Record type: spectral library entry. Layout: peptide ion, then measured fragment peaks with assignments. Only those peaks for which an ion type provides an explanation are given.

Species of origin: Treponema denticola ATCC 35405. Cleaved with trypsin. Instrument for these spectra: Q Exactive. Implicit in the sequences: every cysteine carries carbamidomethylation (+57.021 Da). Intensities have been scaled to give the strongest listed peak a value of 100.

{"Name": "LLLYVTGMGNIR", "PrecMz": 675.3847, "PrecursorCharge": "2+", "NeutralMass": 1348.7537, "mz": [136.076,175.119,183.113,199.180,200.139,201.123,227.175,228.134,235.143,249.159,263.139,277.154,288.203,340.259,376.224,390.240,459.266,590.306,647.329,748.376,847.445,1010.508,1123.593], "intensity": [59,29,6,83,9,11,100,5,9,30,6,28,6,16,8,6,9,6,34,62,51,46,25], "ann": ["Y immonium","y_1","int VT-H2O","a_2","int NI-CO","int VT","b_2","int NI","int YV-CO","int LY-CO","int YV","int LY","y_2","b_3","int LYV","int LLY","y_4","y_5","y_6","y_7","y_8","y_9","y_10"]}
Certainty: firm, 99%

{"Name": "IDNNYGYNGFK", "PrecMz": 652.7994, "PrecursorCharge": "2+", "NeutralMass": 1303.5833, "mz": [120.081,129.102,130.086,136.076,147.113,230.077,278.114,294.181,335.135,344.119,351.202,392.157,448.219,465.246,628.310,685.331,848.392,962.434,1174.483,1191.501], "intensity": [42,100,31,62,48,33,14,19,16,20,34,13,16,36,22,65,27,18,12,21], "ann": ["F immonium","y_1-H2O","y_1-NH3","Y immonium","y_1","int DN","int NY","y_2","int NYG","int DNN","y_3","int NNY","y_4-NH3","y_4","y_5","y_6","y_7","y_8","y_10-NH3","y_10"]}
Certainty: firm, 99%